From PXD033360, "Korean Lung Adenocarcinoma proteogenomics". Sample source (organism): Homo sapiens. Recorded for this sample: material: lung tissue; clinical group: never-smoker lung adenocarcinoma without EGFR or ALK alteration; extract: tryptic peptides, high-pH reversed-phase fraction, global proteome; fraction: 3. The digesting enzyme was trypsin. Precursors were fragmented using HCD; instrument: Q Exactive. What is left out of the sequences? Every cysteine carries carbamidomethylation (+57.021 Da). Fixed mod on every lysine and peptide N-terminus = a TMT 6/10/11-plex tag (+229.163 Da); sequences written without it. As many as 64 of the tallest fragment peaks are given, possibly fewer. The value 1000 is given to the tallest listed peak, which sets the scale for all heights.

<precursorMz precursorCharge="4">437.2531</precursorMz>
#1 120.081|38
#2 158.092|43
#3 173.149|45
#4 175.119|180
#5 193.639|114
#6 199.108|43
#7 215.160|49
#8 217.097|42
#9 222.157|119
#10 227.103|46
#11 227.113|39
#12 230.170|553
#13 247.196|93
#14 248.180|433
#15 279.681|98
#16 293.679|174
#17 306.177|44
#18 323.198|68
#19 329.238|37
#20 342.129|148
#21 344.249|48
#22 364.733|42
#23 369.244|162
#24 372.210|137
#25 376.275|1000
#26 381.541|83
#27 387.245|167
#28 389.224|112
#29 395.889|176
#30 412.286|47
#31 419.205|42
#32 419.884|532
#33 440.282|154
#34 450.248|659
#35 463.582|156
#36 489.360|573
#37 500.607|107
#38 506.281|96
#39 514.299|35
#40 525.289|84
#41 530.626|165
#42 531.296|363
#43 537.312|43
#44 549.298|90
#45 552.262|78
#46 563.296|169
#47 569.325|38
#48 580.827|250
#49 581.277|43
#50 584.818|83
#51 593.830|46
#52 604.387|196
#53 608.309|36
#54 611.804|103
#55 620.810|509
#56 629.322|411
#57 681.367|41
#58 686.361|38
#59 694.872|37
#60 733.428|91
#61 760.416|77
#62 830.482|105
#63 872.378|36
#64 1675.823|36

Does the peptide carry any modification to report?
No modifications to list.

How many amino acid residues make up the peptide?
Number of residues: 11.

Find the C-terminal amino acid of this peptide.
It is lysine (K).

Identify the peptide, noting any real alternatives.
RAESSRPEDIK
Confidence: 99%

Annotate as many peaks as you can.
{"193.639": "b1^2", "199.108": "int PE-CO", "227.103": "int PE", "230.170": "intact tag", "293.679": "b3^2", "306.177": "b6^3", "342.129": "int PED", "376.275": "y1", "381.541": "b8^3", "419.884": "b9^3", "440.282": "b2-NH3", "450.248": "b6-NH3^2", "489.360": "y2", "537.312": "y7^2", "563.296": "b8-NH3^2", "569.325": "b3-NH3", "580.827": "y8^2", "604.387": "y3", "620.810": "b9-NH3^2", "629.322": "b9^2", "733.428": "y4", "760.416": "b5", "830.482": "y5"}

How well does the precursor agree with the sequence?
Using the theoretical m/z of 437.2532, one obtains an error of -0.3 ppm.

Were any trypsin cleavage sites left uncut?
Missed cleavage count: 1; located after R1.